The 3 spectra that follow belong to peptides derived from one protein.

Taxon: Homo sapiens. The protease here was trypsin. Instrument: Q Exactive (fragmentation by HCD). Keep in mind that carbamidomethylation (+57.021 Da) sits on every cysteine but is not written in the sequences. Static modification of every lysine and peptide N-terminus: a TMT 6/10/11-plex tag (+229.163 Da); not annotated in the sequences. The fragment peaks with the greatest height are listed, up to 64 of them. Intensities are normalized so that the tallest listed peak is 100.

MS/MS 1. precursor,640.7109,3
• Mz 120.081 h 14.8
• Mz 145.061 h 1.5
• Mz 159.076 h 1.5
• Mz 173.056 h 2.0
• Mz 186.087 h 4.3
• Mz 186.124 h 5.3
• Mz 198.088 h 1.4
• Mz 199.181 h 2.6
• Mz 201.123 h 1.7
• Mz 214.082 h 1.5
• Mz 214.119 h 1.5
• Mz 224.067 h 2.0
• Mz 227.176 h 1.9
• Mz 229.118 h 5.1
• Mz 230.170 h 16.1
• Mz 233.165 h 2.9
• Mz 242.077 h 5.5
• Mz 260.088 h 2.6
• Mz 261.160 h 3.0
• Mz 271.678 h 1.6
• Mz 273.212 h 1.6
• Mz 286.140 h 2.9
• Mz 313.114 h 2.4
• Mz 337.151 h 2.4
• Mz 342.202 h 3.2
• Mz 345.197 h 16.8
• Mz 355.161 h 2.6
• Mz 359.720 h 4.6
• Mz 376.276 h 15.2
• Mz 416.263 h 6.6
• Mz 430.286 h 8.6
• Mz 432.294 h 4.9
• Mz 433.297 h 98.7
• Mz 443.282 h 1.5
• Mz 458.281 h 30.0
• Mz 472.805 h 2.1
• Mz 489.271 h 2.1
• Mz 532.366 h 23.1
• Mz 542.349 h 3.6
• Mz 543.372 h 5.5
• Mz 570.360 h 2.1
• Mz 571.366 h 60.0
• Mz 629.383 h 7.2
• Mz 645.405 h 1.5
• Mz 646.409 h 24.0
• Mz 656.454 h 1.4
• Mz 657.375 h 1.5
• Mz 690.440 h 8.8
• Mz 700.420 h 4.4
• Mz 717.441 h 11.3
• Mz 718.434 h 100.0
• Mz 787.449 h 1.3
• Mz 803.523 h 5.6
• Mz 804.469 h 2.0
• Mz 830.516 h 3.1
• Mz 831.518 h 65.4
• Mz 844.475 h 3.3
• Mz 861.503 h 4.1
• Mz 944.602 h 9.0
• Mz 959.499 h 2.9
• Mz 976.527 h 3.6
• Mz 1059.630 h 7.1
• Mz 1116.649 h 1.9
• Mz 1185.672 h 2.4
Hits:
  DIIFLLDGSANVGK (confidence 99%)
Identified fragments:
| m/z | ion |
|---|---|
| 120.08 | immonium F |
| 145.06 | int. GS |
| 159.08 | int. SA |
| 173.06 | int. DG |
| 186.09 | int. AN |
| 186.12 | int. NV-CO |
| 199.18 | int. II-CO |
| 201.12 | int. LD-CO |
| 214.12 | int. NV |
| 227.18 | int. II |
| 229.12 | int. LD |
| 230.17 | intact tag |
| 233.17 | int. IF-CO |
| 242.08 | int. DGS-H2O |
| 260.09 | int. DGS |
| 261.16 | int. IF |
| 286.14 | int. LDG |
| 342.20 | int. LLD |
| 345.20 | b1 |
| 376.28 | y1 |
| 430.29 | a2 |
| 433.30 | y2 |
| 458.28 | b2 |
| 489.27 | int. FLLD |
| 532.37 | y3 |
| 543.37 | a3 |
| 571.37 | b3 |
| 629.38 | y4-NH3 |
| 646.41 | y4 |
| 690.44 | a4 |
| 700.42 | b4-H2O |
| 717.44 | y5 |
| 718.43 | b4 |
| 787.45 | y6-NH3 |
| 803.52 | a5 |
| 831.52 | b5 |
| 844.48 | y7-NH3 |
| 861.50 | y7 |
| 944.60 | b6 |
| 959.50 | y8-NH3 |
| 976.53 | y8 |
| 1059.63 | b7 |
| 1116.65 | b8 |
| 1185.67 | b9-H2O |

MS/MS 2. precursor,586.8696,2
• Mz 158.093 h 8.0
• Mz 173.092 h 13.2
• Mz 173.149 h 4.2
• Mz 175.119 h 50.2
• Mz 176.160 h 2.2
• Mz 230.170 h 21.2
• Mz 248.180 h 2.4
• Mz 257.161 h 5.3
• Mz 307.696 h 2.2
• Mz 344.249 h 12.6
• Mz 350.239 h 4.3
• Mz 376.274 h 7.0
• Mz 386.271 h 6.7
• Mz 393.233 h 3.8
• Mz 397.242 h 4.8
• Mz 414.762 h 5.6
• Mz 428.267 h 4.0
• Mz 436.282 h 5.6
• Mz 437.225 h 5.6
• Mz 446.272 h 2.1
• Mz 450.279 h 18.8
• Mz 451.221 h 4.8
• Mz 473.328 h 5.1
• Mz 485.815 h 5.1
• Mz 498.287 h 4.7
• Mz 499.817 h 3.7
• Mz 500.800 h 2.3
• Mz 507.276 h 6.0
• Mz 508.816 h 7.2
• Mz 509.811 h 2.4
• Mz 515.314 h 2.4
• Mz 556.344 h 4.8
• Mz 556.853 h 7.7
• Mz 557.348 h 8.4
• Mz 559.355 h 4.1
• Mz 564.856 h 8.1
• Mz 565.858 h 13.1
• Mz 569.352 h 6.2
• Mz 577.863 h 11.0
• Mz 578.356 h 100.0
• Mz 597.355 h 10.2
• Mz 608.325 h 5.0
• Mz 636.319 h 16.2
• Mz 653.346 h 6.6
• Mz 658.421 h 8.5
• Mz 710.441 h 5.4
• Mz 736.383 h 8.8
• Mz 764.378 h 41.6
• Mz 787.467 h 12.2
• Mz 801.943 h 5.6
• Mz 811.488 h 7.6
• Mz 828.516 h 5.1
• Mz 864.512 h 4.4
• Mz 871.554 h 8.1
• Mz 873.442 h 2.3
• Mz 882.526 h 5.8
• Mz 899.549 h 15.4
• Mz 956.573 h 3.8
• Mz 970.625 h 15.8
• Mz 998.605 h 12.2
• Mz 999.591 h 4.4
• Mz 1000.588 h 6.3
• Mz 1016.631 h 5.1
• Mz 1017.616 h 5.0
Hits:
  REVITAVR (confidence 99%)
Identified fragments:
| m/z | ion |
|---|---|
| 158.09 | y1-NH3 |
| 173.09 | int. TA |
| 175.12 | y1 |
| 230.17 | intact tag |
| 257.16 | y2-NH3 |
| 386.27 | b1 |
| 414.76 | b5++ |
| 428.27 | y4-H2O |
| 446.27 | y4 |
| 450.28 | b6++ |
| 498.29 | b2-NH3 |
| 499.82 | b7++ |
| 515.31 | b2 |
| 559.36 | y5 |
| 577.86 | p-H2O++ |
| 578.36 | p-NH3++ |
| 597.36 | b3-NH3 |
| 658.42 | y6 |
| 710.44 | b4-NH3 |
| 787.47 | y7 |
| 811.49 | b5-NH3 |
| 828.52 | b5 |
| 871.55 | a6 |
| 882.53 | b6-NH3 |
| 899.55 | b6 |

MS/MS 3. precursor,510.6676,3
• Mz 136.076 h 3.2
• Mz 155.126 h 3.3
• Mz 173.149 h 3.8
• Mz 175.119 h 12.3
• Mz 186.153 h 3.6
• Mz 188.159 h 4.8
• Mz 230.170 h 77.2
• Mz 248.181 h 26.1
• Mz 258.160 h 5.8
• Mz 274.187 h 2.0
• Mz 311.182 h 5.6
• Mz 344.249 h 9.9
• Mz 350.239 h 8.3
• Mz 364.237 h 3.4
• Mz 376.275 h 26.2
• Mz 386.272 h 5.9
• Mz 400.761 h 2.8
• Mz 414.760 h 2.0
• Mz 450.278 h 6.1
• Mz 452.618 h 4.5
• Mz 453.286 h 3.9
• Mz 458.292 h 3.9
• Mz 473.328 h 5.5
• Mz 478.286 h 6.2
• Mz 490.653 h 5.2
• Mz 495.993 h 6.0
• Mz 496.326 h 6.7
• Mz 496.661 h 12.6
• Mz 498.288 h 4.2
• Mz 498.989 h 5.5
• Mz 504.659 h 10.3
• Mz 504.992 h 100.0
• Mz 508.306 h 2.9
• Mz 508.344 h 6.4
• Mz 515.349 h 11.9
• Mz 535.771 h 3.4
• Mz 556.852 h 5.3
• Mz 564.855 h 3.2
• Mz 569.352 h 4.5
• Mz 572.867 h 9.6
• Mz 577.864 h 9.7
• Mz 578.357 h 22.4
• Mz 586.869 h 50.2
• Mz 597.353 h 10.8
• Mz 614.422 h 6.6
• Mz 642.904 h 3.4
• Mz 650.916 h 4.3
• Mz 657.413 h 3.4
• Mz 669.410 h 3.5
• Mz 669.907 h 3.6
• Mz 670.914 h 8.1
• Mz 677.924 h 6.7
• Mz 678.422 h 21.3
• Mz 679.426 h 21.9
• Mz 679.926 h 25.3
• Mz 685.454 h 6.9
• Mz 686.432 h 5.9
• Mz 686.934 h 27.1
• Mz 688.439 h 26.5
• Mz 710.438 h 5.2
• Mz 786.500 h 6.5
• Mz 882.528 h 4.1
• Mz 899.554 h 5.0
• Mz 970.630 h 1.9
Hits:
  REVITAVRK (confidence 99%)
Identified fragments:
| m/z | ion |
|---|---|
| 230.17 | intact tag |
| 258.16 | b2++ |
| 364.24 | b4++ |
| 376.28 | y1 |
| 386.27 | b1 |
| 414.76 | b5++ |
| 450.28 | b6++ |
| 498.29 | b2-NH3 |
| 504.66 | p-H2O+++ |
| 504.99 | p-NH3+++ |
| 508.34 | y7++ |
| 515.35 | y2-NH3 |
| 569.35 | b8-NH3++ |
| 572.87 | y8++ |
| 577.86 | b8++ |
| 597.35 | b3-NH3 |
| 614.42 | y3-NH3 |
| 685.45 | y4-NH3 |
| 710.44 | b4-NH3 |
| 786.50 | y5-NH3 |
| 882.53 | b6-NH3 |
| 899.55 | b6 |

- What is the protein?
  Collagen alpha-3(VI) chain (COL6A3, P12111).